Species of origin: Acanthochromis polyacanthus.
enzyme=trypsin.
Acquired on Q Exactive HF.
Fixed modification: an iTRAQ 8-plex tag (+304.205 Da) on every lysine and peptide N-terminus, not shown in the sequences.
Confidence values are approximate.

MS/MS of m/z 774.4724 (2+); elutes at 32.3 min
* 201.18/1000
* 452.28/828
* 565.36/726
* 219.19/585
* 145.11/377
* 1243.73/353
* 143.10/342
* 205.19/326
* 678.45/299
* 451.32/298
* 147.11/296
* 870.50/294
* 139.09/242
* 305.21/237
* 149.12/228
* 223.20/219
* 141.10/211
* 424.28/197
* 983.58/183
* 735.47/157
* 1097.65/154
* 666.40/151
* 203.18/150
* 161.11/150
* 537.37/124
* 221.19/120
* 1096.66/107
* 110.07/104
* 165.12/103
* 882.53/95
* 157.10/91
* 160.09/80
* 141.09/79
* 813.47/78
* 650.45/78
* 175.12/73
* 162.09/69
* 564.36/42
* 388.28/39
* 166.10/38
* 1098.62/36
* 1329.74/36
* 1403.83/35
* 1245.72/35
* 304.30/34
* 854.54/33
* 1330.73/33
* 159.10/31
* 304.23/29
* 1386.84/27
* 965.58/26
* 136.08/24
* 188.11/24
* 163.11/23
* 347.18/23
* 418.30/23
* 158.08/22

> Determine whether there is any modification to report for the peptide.
None to report.

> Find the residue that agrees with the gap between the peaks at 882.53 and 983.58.
Observed difference: 101.05. Matching residue: threonine (T). Residue mass: 101.05.

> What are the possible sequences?
FLLGFTNK
Posterior probability: 0.99

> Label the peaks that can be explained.
451.32: y1; 666.40: y3; 813.47: y4; 870.50: y5; 1096.66: y7; 452.28: b1; 565.36: b2; 678.45: b3; 735.47: b4; 882.53: b5; 983.58: b6; 424.28: a1; 537.37: a2; 650.45: a3; 854.54: a5; 305.21: cleaved tag